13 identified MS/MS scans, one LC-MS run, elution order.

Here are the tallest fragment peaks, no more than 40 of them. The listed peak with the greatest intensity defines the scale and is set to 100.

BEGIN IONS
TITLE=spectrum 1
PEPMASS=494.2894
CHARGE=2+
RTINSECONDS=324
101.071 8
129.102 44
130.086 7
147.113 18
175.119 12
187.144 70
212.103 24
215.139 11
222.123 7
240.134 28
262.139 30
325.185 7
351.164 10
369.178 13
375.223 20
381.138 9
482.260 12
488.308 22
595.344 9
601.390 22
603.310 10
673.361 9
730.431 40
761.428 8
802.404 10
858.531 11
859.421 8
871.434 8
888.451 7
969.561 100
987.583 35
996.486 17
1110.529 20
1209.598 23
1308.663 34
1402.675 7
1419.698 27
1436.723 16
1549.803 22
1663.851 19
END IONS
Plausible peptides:
- EKELLIDK (confidence 0.99)
Mass error: -0.6 ppm
Peak identities: 129.102 is y1-H2O | 730.431 is y6 | 262.139 is y2 | 240.134 is b2-H2O | 601.390 is y5 | 488.308 is y4 | 375.223 is y3 | 147.113 is y1 | 369.178 is b3-H2O | 482.260 is b4-H2O | 858.531 is y7 | 595.344 is b5-H2O | 130.086 is y1-NH3

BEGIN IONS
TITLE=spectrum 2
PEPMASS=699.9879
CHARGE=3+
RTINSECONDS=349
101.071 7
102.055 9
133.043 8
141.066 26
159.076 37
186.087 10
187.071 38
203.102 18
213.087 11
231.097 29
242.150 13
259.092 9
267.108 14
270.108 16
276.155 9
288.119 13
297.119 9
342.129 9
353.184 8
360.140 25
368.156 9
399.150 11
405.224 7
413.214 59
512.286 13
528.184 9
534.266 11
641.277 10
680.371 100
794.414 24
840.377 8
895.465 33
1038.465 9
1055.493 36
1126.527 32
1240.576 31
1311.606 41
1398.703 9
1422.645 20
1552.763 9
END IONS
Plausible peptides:
- GETEELQANAC[Carbamidomethyl]TNPAVHEK (confidence 0.99)
Mass error: -0.7 ppm
Peak identities: 680.371 is y6 | 413.214 is y3 | 1311.606 is y12 | 187.071 is b2 | 159.076 is a2 | 1055.493 is y9 | 895.465 is y8 | 1126.527 is y10 | 1240.576 is y11 | 231.097 is int. ET | 360.140 is int. ETE | 794.414 is y7 | 1422.645 is y13-NH3 | 203.102 is int. ET-CO | 270.108 is b3-H2O | 267.108 is int. HE | 288.119 is b3 | 512.286 is y4 | 242.150 is int. LQ | 213.087 is int. ET-H2O | 534.266 is int. PAVHE | 399.150 is b4-H2O | 641.277 is b6-H2O | 186.087 is int. AN | 276.155 is y2 | 1552.763 is y14 | 259.092 is int. EE | 1038.465 is y9-NH3 | 342.129 is int. ETE-H2O | 102.055 is imm E | 133.043 is imm C(cam) | 840.377 is b8-H2O | 405.224 is int. PAVH | 101.071 is imm Q

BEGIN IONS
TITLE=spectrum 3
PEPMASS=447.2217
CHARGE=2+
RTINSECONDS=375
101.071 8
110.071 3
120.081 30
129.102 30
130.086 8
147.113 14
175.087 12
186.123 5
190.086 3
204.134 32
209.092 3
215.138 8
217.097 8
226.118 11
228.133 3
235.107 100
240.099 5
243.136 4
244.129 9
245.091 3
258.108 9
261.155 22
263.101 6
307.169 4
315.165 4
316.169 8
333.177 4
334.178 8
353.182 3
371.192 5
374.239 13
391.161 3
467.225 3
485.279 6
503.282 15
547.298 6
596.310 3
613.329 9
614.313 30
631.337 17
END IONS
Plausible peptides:
- DFQELNK (confidence 0.98)
Mass error: -0.2 ppm
Peak identities: 235.107 is a2 | 129.102 is y1-H2O | 120.081 is imm F | 614.313 is y5-NH3 | 261.155 is y2 | 631.337 is y5 | 503.282 is y4 | 147.113 is y1 | 374.239 is y3 | 244.129 is y2-NH3 | 613.329 is y5-H2O | 258.108 is int. QE | 101.071 is imm Q | 130.086 is y1-NH3 | 263.101 is b2 | 240.099 is int. QE-H2O | 371.192 is int. QEL | 307.169 is y5-H2O++ | 243.136 is y4-H2O++ | 245.091 is b2-H2O | 353.182 is int. QEL-H2O | 391.161 is b3 | 228.133 is int. LN

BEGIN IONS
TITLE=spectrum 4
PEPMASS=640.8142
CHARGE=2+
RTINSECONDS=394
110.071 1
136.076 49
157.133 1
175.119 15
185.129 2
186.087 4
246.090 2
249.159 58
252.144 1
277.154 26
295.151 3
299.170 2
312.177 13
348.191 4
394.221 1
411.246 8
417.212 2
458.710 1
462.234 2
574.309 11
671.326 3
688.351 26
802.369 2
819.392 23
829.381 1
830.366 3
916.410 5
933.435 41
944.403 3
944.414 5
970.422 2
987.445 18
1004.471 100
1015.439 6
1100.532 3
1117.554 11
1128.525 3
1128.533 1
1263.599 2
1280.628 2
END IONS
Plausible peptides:
- YLANMNYVHR (confidence 0.99)
Mass error: +0.5 ppm
Peak identities: 1004.471 is y8 | 249.159 is a2 | 136.076 is imm Y | 933.435 is y7 | 277.154 is b2 | 688.351 is y5 | 819.392 is y6 | 987.445 is y8-NH3 | 175.119 is y1 | 312.177 is y2 | 1117.554 is y9 | 574.309 is y4 | 411.246 is y3 | 916.410 is y7-NH3 | 186.087 is int. AN | 348.191 is b3 | 671.326 is y5-NH3 | 1100.532 is y9-NH3 | 295.151 is y2-NH3 | 299.170 is int. LAN | 802.369 is y6-NH3 | 462.234 is b4 | 246.090 is int. NM | 185.129 is int. LA | 157.133 is int. LA-CO | 110.071 is imm H | 394.221 is y3-NH3 | 458.710 is y7-NH3++

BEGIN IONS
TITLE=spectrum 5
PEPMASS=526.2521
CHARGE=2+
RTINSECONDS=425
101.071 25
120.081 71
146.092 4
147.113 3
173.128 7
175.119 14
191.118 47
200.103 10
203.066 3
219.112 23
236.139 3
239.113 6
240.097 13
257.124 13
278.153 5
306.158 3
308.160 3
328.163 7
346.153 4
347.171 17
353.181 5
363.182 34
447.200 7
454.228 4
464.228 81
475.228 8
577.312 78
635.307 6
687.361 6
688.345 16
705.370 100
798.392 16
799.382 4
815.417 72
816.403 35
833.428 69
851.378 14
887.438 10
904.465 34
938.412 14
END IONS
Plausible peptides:
- LSSELEDMK (confidence 0.90)
Mass error: -0.6 ppm
Peak identities: 851.378 is y7 | 938.412 is y8 | 173.128 is a2 | 635.307 is y5 | 278.153 is y2 | 147.113 is y1

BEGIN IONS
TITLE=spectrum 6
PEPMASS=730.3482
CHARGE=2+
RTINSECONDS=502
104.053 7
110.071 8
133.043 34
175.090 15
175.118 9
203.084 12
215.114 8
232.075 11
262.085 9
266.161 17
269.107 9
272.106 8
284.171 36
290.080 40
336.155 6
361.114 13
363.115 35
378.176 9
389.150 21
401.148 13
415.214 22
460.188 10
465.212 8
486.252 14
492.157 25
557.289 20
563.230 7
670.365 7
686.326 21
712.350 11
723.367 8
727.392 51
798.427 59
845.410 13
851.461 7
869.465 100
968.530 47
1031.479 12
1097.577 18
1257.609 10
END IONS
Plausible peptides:
- MAC[Carbamidomethyl]EVAAGLAAMHK (confidence 0.99)
Mass error: +2.5 ppm
Peak identities: 869.465 is y9 | 798.427 is y8 | 727.392 is y7 | 968.530 is y10 | 290.080 is int. C[Carbamidomethyl]E | 284.171 is y2 | 363.115 is b3 | 133.043 is imm C(cam) | 492.157 is b4 | 415.214 is y3 | 389.150 is int. C[Carbamidomethyl]EV | 557.289 is y5 | 1097.577 is y11 | 266.161 is y2-H2O | 175.090 is a2 | 486.252 is y4 | 361.114 is int. AC[Carbamidomethyl]E | 203.084 is b2 | 232.075 is int. AC[Carbamidomethyl] | 460.188 is int. AC[Carbamidomethyl]EV | 1257.609 is y12 | 269.107 is int. MH | 262.085 is int. C[Carbamidomethyl]E-CO | 110.071 is imm H | 104.053 is imm M | 670.365 is y6

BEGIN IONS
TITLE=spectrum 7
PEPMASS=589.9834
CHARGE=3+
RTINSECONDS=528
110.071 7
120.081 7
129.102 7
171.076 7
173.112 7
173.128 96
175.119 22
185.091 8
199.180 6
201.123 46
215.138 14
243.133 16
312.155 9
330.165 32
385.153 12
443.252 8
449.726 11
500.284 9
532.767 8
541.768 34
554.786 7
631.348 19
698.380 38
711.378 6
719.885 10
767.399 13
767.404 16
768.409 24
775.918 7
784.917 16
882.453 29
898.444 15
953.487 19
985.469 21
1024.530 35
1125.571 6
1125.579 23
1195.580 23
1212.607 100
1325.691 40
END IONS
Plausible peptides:
- SLELISTAANHSNAAIR (confidence 0.99)
Mass error: +0.5 ppm
Peak identities: 1212.607 is y12 | 173.128 is a2 | 201.123 is b2 | 1325.691 is y13 | 1024.530 is y10 | 330.165 is b3 | 882.453 is y8 | 768.409 is y7 | 1195.580 is y12-NH3 | 1125.579 is y11 | 175.119 is y1 | 631.348 is y6 | 953.487 is y9 | 243.133 is int. LE | 215.138 is int. LE-CO | 719.885 is y14++ | 312.155 is b3-H2O | 443.252 is b4 | 110.071 is imm H | 554.786 is y11-NH3++ | 711.378 is y14-NH3++

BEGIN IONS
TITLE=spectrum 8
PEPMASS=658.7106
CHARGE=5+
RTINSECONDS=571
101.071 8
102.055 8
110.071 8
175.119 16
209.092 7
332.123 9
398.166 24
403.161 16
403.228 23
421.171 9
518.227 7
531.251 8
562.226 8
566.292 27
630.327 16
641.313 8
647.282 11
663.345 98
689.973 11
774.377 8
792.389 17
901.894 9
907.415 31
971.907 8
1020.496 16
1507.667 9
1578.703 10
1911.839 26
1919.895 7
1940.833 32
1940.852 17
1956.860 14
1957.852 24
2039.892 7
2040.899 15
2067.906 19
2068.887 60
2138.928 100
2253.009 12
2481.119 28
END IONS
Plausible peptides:
- QPESHPEETEEELREHQALLDEPYLDR (confidence 0.90)
Mass error: -0.1 ppm
Peak identities: 2138.928 is b18-H2O | 663.345 is y5 | 2068.887 is b17-NH3 | 1940.833 is b16-NH3 | 907.415 is y7 | 2481.119 is b21-NH3 | 566.292 is y4 | 1957.852 is b16 | 403.228 is y3 | 2067.906 is b17-H2O | 792.389 is y6 | 175.119 is y1 | 1020.496 is y8 | 2253.009 is b19-NH3 | 901.894 is b15-H2O++ | 110.071 is imm H | 101.071 is a1 | 102.055 is imm E | 562.226 is b5-NH3 | 774.377 is y6-H2O | 209.092 is b2-NH3 | 518.227 is b9++

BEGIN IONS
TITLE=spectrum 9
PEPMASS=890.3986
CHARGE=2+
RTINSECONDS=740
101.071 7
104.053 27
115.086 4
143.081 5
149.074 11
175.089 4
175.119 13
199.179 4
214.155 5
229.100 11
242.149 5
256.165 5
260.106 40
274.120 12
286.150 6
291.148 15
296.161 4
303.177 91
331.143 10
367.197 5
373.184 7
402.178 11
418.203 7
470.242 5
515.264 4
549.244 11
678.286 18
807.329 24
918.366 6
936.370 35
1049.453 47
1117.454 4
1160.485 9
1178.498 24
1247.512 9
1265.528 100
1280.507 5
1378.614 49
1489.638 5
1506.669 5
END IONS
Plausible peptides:
- AAMQLSELEEEMDQR (confidence 0.99)
Mass error: +0.6 ppm
Peak identities: 1265.528 is y10 | 303.177 is y2 | 1378.614 is y11 | 1049.453 is y8 | 260.106 is int. MQ | 936.370 is y7 | 104.053 is imm M | 1178.498 is y9 | 807.329 is y6 | 678.286 is y5 | 175.119 is y1 | 274.120 is b3 | 402.178 is b4 | 549.244 is y4 | 331.143 is int. AMQ | 1160.485 is y9-H2O | 1247.512 is y10-H2O | 101.071 is imm Q | 418.203 is y3 | 286.150 is y2-NH3 | 918.366 is y7-H2O | 214.155 is int. QL-CO | 1489.638 is y12-NH3 | 242.149 is int. QL | 1506.669 is y12 | 143.081 is b2 | 115.086 is a2 | 515.264 is b5

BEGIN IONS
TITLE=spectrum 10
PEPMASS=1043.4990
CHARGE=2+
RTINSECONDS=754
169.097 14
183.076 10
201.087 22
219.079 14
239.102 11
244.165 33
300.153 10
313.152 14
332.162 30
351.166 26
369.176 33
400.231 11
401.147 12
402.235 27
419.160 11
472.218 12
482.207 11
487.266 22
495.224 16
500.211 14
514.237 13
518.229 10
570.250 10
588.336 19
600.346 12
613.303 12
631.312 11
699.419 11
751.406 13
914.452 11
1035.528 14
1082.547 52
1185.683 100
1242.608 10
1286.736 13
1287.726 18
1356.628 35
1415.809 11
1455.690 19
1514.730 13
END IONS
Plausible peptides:
- EAVSMLVNC[Carbamidomethyl]PAYYSVSAPK (confidence 0.99)
Mass error: -3.7 ppm
Peak identities: 1082.547 is y10 | 1356.628 is y12 | 244.165 is y2 | 369.176 is b4-H2O | 332.162 is int. SML | 402.235 is y4 | 201.087 is b2 | 1455.690 is y13 | 588.336 is y6 | 495.224 is int. PAYY | 219.079 is int. SM | 169.097 is int. PA | 500.211 is b5-H2O | 751.406 is y7 | 613.303 is b6-H2O | 631.312 is b6 | 914.452 is y8 | 518.229 is b5 | 183.076 is b2-H2O | 300.153 is b3

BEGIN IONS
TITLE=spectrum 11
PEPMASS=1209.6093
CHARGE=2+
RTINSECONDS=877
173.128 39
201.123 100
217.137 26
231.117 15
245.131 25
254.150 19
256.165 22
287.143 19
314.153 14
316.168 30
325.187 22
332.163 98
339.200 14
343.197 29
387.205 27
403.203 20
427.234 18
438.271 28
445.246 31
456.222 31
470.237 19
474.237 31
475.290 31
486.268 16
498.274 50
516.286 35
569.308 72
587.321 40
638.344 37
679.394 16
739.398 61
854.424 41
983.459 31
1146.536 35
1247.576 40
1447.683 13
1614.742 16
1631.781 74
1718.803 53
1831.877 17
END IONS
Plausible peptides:
- TVMIAAISPSSLTYEDTYNTLK (confidence 0.99)
Mass error: +0.2 ppm
Peak identities: 201.123 is b2 | 332.163 is b3 | 1631.781 is y14 | 569.308 is b6-H2O | 739.398 is y6 | 1718.803 is y15 | 498.274 is b5-H2O | 854.424 is y7 | 587.321 is b6 | 1247.576 is y10 | 173.128 is a2 | 638.344 is y5 | 516.286 is b5 | 1146.536 is y9 | 445.246 is b4 | 475.290 is y4 | 983.459 is y8 | 316.168 is int. MIA | 343.197 is int. AAIS | 387.205 is int. MIAA | 217.137 is int. MI-CO | 245.131 is int. MI | 256.165 is int. IAA | 427.234 is b4-H2O | 1831.877 is y16 | 1614.742 is y14-NH3 | 231.117 is int. VM | 314.153 is b3-H2O | 1447.683 is y12

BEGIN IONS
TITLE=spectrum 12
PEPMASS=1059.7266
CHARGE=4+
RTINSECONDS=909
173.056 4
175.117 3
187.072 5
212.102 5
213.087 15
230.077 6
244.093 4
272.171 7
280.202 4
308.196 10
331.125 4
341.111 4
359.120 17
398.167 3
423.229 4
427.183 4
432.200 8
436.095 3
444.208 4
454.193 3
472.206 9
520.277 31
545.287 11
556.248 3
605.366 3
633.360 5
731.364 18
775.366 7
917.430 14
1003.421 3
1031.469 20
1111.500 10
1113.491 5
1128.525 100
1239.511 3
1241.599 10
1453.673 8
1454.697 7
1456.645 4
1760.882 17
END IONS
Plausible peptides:
- DGGELLC[Carbamidomethyl]C[Carbamidomethyl]DAC[Carbamidomethyl]ISSYHIHC[Carbamidomethyl]LNPPLPDIPNGEWLC[Carbamidomethyl]PR (confidence 0.90)
Mass error: -0.4 ppm
Peak identities: 1128.525 is y9 | 520.277 is int. PPLPD | 1031.469 is y8 | 731.364 is y5 | 1760.882 is y15 | 359.120 is b4 | 213.087 is int. PD | 917.430 is y7 | 545.287 is y4 | 1111.500 is y9-NH3 | 1241.599 is y10 | 308.196 is int. PPL | 472.206 is b5 | 1453.673 is y12 | 432.200 is y3 | 272.171 is y2 | 775.366 is y13-NH3++ | 230.077 is b3 | 187.072 is int. GE | 633.360 is int. PPLPDI | 212.102 is int. NP | 341.111 is b4-H2O | 244.093 is int. GGE | 444.208 is a5 | 331.125 is a4 | 173.056 is b2 | 436.095 is int. C[Carbamidomethyl]C[Carbamidomethyl]D | 454.193 is b5-H2O | 398.167 is int. PNGE | 556.248 is y9-NH3++ | 175.117 is y1

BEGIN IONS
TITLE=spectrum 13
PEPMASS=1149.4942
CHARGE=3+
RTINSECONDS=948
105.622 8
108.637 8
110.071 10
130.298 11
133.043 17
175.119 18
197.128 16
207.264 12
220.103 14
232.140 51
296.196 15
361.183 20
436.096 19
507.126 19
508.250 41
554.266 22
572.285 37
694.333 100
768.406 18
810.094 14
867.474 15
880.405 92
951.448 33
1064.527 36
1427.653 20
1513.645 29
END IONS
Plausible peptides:
- VSHTFPVVDC[Carbamidomethyl]TAAC[Carbamidomethyl]C[Carbamidomethyl]DLSSC[Carbamidomethyl]DLAWWFEGR (confidence 0.90)
Mass error: -0.5 ppm
Peak identities: 694.333 is y5 | 880.405 is y6 | 232.140 is y2 | 508.250 is y4 | 572.285 is b5 | 1064.527 is y8 | 951.448 is y7 | 1513.645 is y12 | 554.266 is b5-H2O | 361.183 is y3 | 436.096 is int. C[Carbamidomethyl]C[Carbamidomethyl]D | 175.119 is y1 | 768.406 is b7 | 133.043 is imm C(cam) | 197.128 is int. PV | 296.196 is int. PVV | 867.474 is b8 | 110.071 is imm H

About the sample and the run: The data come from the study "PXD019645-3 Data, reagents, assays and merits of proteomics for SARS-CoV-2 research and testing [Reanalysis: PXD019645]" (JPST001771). Recorded for this sample: material: cells. Peptides were generated by digestion with trypsin. The mass spectrometer used for acquisition was Orbitrap Fusion Lumos.